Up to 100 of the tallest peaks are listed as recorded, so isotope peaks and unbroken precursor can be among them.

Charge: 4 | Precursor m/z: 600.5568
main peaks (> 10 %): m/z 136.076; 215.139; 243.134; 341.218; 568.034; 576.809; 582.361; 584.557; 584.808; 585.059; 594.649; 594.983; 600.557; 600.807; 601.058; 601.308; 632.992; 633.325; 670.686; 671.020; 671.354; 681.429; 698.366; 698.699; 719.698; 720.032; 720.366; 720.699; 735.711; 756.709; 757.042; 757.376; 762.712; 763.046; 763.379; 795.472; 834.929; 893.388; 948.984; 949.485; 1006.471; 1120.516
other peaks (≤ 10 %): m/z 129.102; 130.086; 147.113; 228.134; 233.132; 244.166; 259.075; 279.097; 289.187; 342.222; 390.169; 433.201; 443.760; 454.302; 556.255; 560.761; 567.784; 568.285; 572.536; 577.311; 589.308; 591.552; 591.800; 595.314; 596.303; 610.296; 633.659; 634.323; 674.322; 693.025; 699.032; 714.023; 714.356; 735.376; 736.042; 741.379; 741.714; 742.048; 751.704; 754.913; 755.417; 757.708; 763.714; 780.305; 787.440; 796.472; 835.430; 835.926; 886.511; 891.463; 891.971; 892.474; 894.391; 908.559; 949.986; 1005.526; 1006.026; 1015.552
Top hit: IEM[Oxidation]LDLC[Carbamidomethyl]LKDHEVNIRDAAK
Confidence in the match: secure, 99%
Other candidates: none
Molecular formula: C101H171N29O34S2
Monoisotopic mass: 2398.1985 Da
Precursor mass error: -0.2 ppm
Matched intensity: 66%
Bonds covered: 14 of 19
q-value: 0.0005
Matched peaks: 129.102 [y1-H2O], 130.086 [y1-NH3], 147.113 [y1], 215.139 [a2], 243.134 [b2], 289.187 [y3], 390.169 [b3], 443.760 [y8^2+], 576.809 [y10^2+], 577.311 [y10^2+ isotope], 584.557 [precursor-CH4SO^4+], 584.808 [precursor-CH4SO^4+ isotope], 585.059 [precursor-CH4SO^4+ 2nd isotope], 594.649 [y15^3+], 594.983 [y15^3+ isotope], 595.314 [y15^3+ 2nd isotope], 596.303 [precursor-NH3^4+], 600.557 [precursor^4+], 600.807 [precursor^4+ isotope], 601.058 [precursor^4+ 2nd isotope], 601.308 [precursor^4+ 3rd isotope], 632.992 [y16^3+], 633.325 [y16^3+ isotope], 633.659 [y16^3+ 2nd isotope], 670.686 [y17^3+], 671.020 [y17^3+ isotope], 671.354 [y17^3+ 2nd isotope], 698.366 [y12^2+], 719.698 [y18^3+], 720.032 [y18^3+ isotope], 720.366 [y18^3+ 2nd isotope], 720.699 [y18^3+ 3rd isotope], 751.704 [b19^3+], 754.913 [y13^2+], 755.417 [y13^2+ isotope], 762.712 [y19^3+], 763.046 [y19^3+ isotope], 763.379 [y19^3+ 2nd isotope], 763.714 [y19^3+ 3rd isotope], 787.440 [y7], 834.929 [y14^2+], 835.430 [y14^2+ isotope], 835.926 [y14^2+ 2nd isotope], 886.511 [y8], 891.463 [y15^2+], 891.971 [y15^2+ isotope], 892.474 [y15^2+ 2nd isotope], 948.984 [y16^2+], 949.485 [y16^2+ isotope], 949.986 [y16^2+ 2nd isotope], 1005.526 [y17^2+], 1006.026 [y17^2+ isotope], 1015.552 [y9]
Further peaks fit a co-eluting peptide: YDEKEDLLNVQIPPK, charge 3, m/z 600.98; its peaks: 244.166 [y2], 279.097 [b2], 341.218 [y3], 454.302 [y4], 582.361 [y5], 681.429 [y6], 780.305 [b6], 795.472 [y7], 893.388 [b7], 908.559 [y8], 1006.471 [b8], 1120.516 [b9]

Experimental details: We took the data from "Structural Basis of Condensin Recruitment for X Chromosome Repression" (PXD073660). This sample is of Caenorhabditis elegans origin. Recorded for this sample: treatment: BS3 cross-linking; dose: 0.5 mM BS3; extract: in-gel trypsin digest of cross-linked bands. Peptides were produced with trypsin as the protease. Instrument: Orbitrap Ascend.